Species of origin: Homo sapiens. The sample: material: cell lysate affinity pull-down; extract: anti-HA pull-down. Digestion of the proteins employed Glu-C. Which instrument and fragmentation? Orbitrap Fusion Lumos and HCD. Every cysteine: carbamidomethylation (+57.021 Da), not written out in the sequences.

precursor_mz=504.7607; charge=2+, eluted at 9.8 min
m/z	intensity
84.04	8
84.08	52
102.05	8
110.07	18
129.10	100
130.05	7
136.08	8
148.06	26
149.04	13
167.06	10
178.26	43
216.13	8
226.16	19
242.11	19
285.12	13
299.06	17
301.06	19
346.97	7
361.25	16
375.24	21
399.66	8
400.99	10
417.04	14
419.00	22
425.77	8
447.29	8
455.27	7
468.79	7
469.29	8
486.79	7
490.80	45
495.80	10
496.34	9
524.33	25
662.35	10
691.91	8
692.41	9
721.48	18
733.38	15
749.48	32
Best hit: M(ox)KASGTLRE
Probability: 90%
Monoisotopic mass: 1007.5070 Da | Precursor mass error: -0.1 ppm | Intensity explained: 18% | Source protein: Large ribosomal subunit protein eL20 (RPL18A, Q02543) | Protein positions: 1-9 | Taxon: Homo sapiens | Neutral mass: 1007.507 Da | Order not fixed by the main ion series: M1-K2, S4-R8
Marked peaks: 84.04 = E-H2O immonium; 84.08 = K-NH3 immonium; 102.05 = E immonium; 130.05 = y1-H2O; 148.06 = y1; 662.35 = y6; 733.38 = y7